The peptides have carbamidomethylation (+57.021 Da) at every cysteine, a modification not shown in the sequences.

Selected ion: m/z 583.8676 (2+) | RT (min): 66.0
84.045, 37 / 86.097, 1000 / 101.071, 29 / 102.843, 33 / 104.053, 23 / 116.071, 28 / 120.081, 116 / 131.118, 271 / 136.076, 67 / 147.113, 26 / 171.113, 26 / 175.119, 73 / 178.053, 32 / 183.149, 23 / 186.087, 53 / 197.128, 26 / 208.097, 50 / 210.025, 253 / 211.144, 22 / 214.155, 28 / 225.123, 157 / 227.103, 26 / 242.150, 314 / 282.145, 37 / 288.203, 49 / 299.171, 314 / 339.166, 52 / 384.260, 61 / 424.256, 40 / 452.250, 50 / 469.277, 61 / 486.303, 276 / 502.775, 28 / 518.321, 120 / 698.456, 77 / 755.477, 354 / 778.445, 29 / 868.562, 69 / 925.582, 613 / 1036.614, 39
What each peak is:
- 84.045: imm(Q-NH3)
- 86.097: imm(L/I)
- 101.071: imm(Q)
- 171.113: int GL
- 175.119: y1
- 186.087: int QG
- 197.128: int VP
- 214.155: a2
- 225.123: b2-NH3
- 242.150: b2
- 282.145: b3-NH3
- 288.203: y2
- 299.171: b3
- 452.250: b5-NH3
- 469.277: b5
- 486.303: y4
- 518.321: y10-H2O++
- 698.456: y6
- 755.477: y7
- 868.562: y8
- 925.582: y9
- 1036.614: y10-NH3
Potential peptides:
1. IQGLGLVPTLR (confidence 0.99)
Mods: none; Calculated mass: 1165.7183 Da; Precursor mass error: +2.0 ppm; Share of listed intensity explained: 76%; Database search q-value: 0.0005; Protein match: Uncharacterized protein (PLOB_00025053, A0ABN8MTB0); Protein's organism: Porites lobata

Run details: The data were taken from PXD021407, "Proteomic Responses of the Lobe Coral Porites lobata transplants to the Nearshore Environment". Material from Porites lobata was analysed. Reciprocal transplant experiment with lobe coral colonies from a polluted nearshore site and a less polluted offshore site, testing whether the populations are locally adapted. Fragments of three colonies per population were back- or cross-transplanted for 30 days (4 origin-by-site treatments) and the coral host proteome was compared. Sample conditions: material: coral fragment; extract: host S9 post-mitochondrial protein fraction, tryptic digest. The proteins had been digested by trypsin. Spectra were acquired by HCD fragmentation; the instrument was Q Exactive.